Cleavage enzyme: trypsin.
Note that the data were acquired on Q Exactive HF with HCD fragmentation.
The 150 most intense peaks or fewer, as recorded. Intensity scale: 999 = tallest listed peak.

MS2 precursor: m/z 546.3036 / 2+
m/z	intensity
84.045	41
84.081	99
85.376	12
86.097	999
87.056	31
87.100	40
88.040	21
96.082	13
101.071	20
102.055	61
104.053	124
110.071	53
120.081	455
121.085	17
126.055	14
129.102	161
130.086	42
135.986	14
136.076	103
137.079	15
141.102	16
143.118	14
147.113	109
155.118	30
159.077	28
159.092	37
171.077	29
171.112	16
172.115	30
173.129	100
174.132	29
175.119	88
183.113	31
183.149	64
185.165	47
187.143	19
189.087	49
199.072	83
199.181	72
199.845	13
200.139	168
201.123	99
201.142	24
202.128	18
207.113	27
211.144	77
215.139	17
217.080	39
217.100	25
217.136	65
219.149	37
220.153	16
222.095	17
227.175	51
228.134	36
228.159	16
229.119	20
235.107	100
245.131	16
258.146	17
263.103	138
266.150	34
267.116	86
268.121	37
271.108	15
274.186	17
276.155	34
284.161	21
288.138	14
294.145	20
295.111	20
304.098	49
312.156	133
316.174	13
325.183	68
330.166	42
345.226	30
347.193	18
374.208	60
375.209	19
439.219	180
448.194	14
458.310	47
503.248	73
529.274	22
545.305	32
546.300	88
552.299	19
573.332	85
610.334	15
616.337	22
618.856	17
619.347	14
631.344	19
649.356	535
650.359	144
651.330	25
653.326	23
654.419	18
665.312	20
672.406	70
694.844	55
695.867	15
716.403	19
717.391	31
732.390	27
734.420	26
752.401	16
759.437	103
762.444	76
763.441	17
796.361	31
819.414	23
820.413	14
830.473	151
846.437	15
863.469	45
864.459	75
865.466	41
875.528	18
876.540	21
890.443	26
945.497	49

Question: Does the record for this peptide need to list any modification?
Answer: Negative.

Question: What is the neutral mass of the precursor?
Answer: Subtract 1.00728 from the m/z and multiply the result by 2: 1090.593 Da.

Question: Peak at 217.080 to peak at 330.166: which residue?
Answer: Gap 113.086: leucine or isoleucine (L/I), residue mass 113.084.

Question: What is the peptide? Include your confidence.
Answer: ESLLPIYEK
Chance of being right: 0.99
Could also be: none

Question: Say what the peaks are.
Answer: imm(E-H2O) = 84.045, imm(K-NH3) = 84.081, imm(L/I) = 86.097, imm(L/I) iso1 = 87.100, a1 = 102.055, y1-H2O = 129.102, y1-NH3 = 130.086, imm(Y) = 136.076, imm(Y) iso1 = 137.079, y1 = 147.113, a2 = 189.087, b2-H2O = 199.072, b2 = 217.080, y2-H2O = 258.146, y2 = 276.155, b3-H2O = 312.156, y5-H2O²⁺ = 316.174, y5²⁺ = 325.183, b3 = 330.166, int. PIY = 374.208, int. PIY iso1 = 375.209, y3 = 439.219, int. PIYE = 503.248, precursor²⁺ = 546.300, y4 = 552.299, y5-H2O = 631.344, y5 = 649.356, y5 iso1 = 650.359, y6 = 762.444, y6 iso1 = 763.441, y7 = 875.528, b8 = 945.497

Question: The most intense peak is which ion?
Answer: m/z 86.097 represents imm(L/I), namely the immonium ion of leucine or isoleucine.